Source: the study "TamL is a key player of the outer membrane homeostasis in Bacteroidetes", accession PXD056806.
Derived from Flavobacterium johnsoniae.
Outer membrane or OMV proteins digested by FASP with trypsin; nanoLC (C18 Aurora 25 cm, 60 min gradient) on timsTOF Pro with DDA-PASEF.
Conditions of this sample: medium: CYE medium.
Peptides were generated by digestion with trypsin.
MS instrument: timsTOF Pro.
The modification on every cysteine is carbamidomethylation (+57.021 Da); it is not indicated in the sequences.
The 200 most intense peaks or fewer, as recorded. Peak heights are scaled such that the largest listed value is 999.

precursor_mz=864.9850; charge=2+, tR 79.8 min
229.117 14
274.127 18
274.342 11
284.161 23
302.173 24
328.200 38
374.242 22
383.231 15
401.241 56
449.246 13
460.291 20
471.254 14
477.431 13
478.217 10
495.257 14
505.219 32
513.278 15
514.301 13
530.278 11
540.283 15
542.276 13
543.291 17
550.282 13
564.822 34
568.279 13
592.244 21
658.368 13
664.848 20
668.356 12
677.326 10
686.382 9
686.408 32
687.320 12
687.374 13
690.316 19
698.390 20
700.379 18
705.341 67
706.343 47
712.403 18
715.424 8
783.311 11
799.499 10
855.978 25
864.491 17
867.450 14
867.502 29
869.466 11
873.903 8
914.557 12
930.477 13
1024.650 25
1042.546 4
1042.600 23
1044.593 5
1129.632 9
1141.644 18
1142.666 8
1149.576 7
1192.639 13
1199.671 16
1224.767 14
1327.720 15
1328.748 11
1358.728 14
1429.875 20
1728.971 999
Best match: TSLVEGVENILNLQAK at M+1
P(correct): 85%
Other candidates: something else - 15%
Modifications: none; Formula: C75H130N20O26; Precursor neutral mass: 1727.955 Da (M+1 peak); Stretches of unproven order: T1-L3, E8-N9, L11-K16
Fragment ions: 284.161 [b3-H2O] | 302.173 [b3] | 383.231 [b4-H2O] | 401.241 [b4] | 513.278 [y9-NH3++] | 530.278 [b5] | 668.356 [b7-H2O] | 686.382 [b7] | 686.408 [y6] | 799.499 [y7] | 855.978 [precursor-NH3++] | 1042.546 [b10] | 1042.600 [y9] | 1141.644 [y10] | 1327.720 [y12]